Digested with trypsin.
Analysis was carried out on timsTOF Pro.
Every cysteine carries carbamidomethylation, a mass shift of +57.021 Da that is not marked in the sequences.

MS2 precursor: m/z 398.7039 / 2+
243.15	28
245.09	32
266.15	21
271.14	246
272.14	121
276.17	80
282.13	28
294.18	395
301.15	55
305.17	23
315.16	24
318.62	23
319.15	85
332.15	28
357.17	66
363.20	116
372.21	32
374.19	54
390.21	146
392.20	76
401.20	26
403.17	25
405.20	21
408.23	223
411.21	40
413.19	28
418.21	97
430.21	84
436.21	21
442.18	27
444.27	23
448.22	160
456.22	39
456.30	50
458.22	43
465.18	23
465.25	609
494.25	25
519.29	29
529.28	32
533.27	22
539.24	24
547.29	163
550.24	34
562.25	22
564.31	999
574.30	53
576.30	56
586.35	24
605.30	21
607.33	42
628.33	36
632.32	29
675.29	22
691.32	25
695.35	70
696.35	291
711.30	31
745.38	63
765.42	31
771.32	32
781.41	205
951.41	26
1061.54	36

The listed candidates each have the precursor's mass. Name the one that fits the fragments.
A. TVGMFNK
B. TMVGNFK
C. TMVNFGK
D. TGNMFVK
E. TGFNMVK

Best fit: B

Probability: 0.99
Peak labels: 294.18 [y2], 408.23 [y3], 465.25 [y4], 564.31 [y5], 695.35 [y6], 276.17 [y2-H2O], 390.21 [y3-H2O], 448.22 [y4-NH3], 547.29 [y5-NH3], 271.14 [internal VGN], 418.21 [internal VGNF]